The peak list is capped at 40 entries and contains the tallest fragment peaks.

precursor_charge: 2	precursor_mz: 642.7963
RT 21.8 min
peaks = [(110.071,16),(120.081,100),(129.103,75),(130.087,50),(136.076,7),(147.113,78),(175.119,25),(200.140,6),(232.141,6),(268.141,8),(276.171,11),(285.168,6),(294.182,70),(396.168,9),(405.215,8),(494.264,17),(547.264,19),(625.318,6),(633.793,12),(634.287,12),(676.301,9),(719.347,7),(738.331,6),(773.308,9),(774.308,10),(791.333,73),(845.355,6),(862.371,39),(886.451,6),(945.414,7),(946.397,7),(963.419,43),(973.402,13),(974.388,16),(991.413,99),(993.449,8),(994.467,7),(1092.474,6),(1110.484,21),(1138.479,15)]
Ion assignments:
147.113,y1
294.182,y2
494.264,y4
738.331,y6
285.168,b2
547.264,b4
676.301,b5
791.333,b6
396.168,b6^2+
862.371,b7
991.413,b8
1138.479,b9
129.103,y1-H2O
130.087,y1-NH3
276.171,y2-H2O
405.215,y3-H2O
268.141,b2-NH3
774.308,b6-NH3
973.402,b8-H2O
974.388,b8-NH3
963.419,a8
1110.484,a9
633.793,precursor-H2O^2+
634.287,precursor-NH3^2+
120.081,F immonium
Candidates, best first:
  QRFDEDAEFK: 99%
PTMs: none
Formula: C56H81N15O20
Calculated mass: 1283.5782 Da
Share of listed intensity explained: 86%
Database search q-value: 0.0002
Residues whose order the peaks leave open: Q1-R2, F3-D4

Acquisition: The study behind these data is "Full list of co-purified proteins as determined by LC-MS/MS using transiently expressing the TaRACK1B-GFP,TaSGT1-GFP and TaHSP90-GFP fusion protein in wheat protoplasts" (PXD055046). The sample was taken from Triticum aestivum. Conditions of this sample: material: protoplasts; genotype: transient expression of TaSGT1-GFP; treatment: bait TaSGT1-GFP; time: 16 h after transfection; extract: immunoprecipitation eluate. enzyme=trypsin. Which fragmentation method? HCD.